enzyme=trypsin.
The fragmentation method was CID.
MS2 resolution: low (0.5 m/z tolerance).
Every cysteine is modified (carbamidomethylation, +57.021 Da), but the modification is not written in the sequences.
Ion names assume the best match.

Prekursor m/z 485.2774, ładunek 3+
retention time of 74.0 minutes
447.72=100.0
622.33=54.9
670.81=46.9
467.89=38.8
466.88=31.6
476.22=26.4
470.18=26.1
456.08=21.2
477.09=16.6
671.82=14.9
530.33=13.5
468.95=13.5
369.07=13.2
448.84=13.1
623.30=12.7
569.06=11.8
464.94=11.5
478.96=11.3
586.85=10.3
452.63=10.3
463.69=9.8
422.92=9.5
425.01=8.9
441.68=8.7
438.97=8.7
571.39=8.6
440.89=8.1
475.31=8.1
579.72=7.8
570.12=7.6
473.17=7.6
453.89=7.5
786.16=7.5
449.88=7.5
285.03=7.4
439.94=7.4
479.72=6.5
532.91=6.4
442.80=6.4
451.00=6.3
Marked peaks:
y3 +GHR 369.07
y4 +S 456.08
y5 +L 569.06
y5++ 285.03
y9++ 530.33
y10++ +I 586.85
y11++ +A 622.33
y12++ +P 670.81
y12+++ 447.72
b7 786.16
b5-H2O 476.22
Proposed sequence: LPAIVEYVLSGHR
Confidence in the match: firm
Theoretical neutral mass: 1452.8089 Da
Precursor error: +1.0 ppm
Intensity explained: 48%
Bond coverage: 8 of 12
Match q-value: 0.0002
Stretches of unproven order: V5-Y7, G11-R13